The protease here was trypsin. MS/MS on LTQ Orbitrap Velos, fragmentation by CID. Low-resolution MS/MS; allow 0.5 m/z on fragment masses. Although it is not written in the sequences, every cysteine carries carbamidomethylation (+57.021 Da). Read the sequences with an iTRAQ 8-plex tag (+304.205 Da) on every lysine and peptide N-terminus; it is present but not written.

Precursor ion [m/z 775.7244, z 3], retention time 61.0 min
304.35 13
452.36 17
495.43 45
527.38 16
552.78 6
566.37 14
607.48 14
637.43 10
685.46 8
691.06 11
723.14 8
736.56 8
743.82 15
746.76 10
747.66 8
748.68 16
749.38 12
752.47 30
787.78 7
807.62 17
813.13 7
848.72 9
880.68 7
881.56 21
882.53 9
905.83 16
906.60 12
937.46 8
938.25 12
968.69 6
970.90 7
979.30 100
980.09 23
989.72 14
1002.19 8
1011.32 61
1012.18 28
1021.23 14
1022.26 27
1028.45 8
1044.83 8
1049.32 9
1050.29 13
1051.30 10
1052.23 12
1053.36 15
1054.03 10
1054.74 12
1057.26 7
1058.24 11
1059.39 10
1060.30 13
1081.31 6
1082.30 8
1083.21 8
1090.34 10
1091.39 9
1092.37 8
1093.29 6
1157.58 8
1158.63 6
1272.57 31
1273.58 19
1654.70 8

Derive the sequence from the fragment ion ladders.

Neutral precursor mass: 2324.151 Da, from m/z 775.7244 at charge 3+.

y series, reading in from the C-terminus, initial value water plus a proton (19.018):
y2 607.48: +588.46 = a gap, perhaps K(+304.21) + R
y3 736.56: +129.08 = E
y4 807.62: +71.06 = A
y5 906.60: +98.98 = V
Intact peptide (MH+) less the final y ion: 1418.56 = unidentified residues

b series, reading in from the N-terminus, initial value a proton (1.007):
b1 452.36: +451.35 = F with the terminal +304.21
b2 566.37: +114.01 = N
b3 637.43: +71.06 = A
b4 752.47: +115.04 = D
b5 881.56: +129.09 = E
b6 1028.45: +146.89 = F
b7 1157.58: +129.13 = E
b8 1272.57: +114.99 = D

b 1272.57 plus y 906.60 differs from the neutral mass plus two protons by 147.00 = maybe F, or M(+15.99)

That gives FNADEFED{147.00}VAE{588.46}; these steps do not settle the rest.

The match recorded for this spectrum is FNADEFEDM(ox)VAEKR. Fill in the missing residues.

Gap 147.00 -> M(ox) (147.035)
Gap 588.46 -> K(itraq8)R (588.401)
Its calculated mass is 2324.157 Da, and the precursor gives 2324.151.

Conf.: near certain
What each peak is: {"304.35": "y2++", "452.36": "b1", "527.38": "y6++", "566.37": "b2", "607.48": "y2", "637.43": "b3", "723.14": "y9++", "736.56": "y3", "752.47": "b4", "787.78": "y10++", "807.62": "y4", "880.68": "y12++", "881.56": "b5", "882.53": "b5 isotope", "906.60": "y5", "937.46": "y13++", "1028.45": "b6", "1157.58": "b7", "1158.63": "b7 isotope", "1272.57": "b8", "1273.58": "b8 isotope"}